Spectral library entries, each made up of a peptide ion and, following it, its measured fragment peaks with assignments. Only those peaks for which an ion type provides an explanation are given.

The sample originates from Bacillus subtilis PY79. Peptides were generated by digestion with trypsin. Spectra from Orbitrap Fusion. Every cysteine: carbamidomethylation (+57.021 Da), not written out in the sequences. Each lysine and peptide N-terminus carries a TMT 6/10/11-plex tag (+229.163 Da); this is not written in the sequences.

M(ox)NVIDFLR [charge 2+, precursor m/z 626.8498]
120.081 25 F immonium
158.093 9 y1-NH3
175.120 41 y1
230.171 42 intact tag
271.178 9 y2-NH3
418.246 6 y3-NH3
427.252 12 b2-CH4SO
435.273 69 y3
491.251 3 b2
526.321 24 b3-CH4SO
533.275 3 y4-NH3
550.301 5 y4
590.319 5 b3
639.405 12 b4-CH4SO
663.385 6 y5
754.433 100 b5-CH4SO
762.454 6 y6
818.431 12 b5
859.471 4 y7-NH3
876.496 23 y7
901.501 26 b6-CH4SO
965.500 3 b6
Confidence: secure

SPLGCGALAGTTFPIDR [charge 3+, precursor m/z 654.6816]
120.081 10 F immonium
133.043 4 C(cam) immonium
175.119 34 y1
183.150 10 internal-PL-CO
185.129 3 internal-AL
211.145 6 internal-PL
230.171 49 intact tag
273.120 4 y2-NH3
289.208 3 a1
290.147 3 y2
315.178 3 y5-H2O^2
317.203 16 b1
326.172 6 internal-PID
386.261 20 a2
414.257 5 b2
483.258 19 y4-NH3
499.346 11 a3
500.284 39 y4
527.341 36 b3
584.362 31 b4
647.353 19 y5
716.400 6 a5
744.394 17 b5
748.401 15 y6
773.416 12 a6
801.415 90 b6
844.457 37 a7
849.449 10 y7
872.452 100 b7
888.459 15 y8-H2O
906.470 51 y8
957.541 3 a8
959.497 15 y9-H2O
977.508 38 y9
985.537 10 b8
1056.575 3 b9
1072.583 5 y10-H2O
1090.589 8 y10
Confidence: secure

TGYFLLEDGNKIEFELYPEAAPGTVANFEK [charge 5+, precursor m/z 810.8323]
102.055 5 E immonium
120.081 26 F immonium
136.076 30 Y immonium
155.082 5 internal-PG
199.108 9 internal-PE-CO
215.139 3 internal-LE-CO
226.119 3 internal-APG
227.103 20 internal-PE
230.171 44 intact tag
238.119 12 internal-PGT-H2O
243.134 5 internal-LE
249.124 5 internal-EF-CO
256.130 8 internal-PGT
259.108 4 internal-EF-H2O
277.119 7 internal-EF
298.141 28 internal-PEA
331.219 6 b1
355.198 4 internal-PGTV
369.178 12 internal-PEAA
376.277 46 y1
388.241 5 b2
426.236 4 internal-PGTVA
487.309 5 y2-H2O
505.320 39 y2
523.309 5 a3
551.305 21 b3
644.359 4 internal-DGNK
652.389 26 y3
670.379 12 a4
698.373 56 b4
749.406 6 y4-NH3
766.432 23 y4
820.443 7 y5-NH3
837.469 25 y5
924.542 18 b6
936.536 5 y6
1053.584 10 b7
1168.610 18 b8
1174.638 9 y9-NH3
1191.658 37 y9
1668.941 13 a11
1696.934 42 b11
1782.025 9 a12
1810.029 25 b12
1921.044 4 b13-H2O
1939.062 55 b13
2058.134 11 a14
2086.131 27 b14
2187.185 34 a15
2197.158 9 b15-H2O
2215.172 100 b15
2300.258 8 a16
2310.235 3 b16-H2O
2328.258 29 b16
2491.317 9 b17
Confidence: secure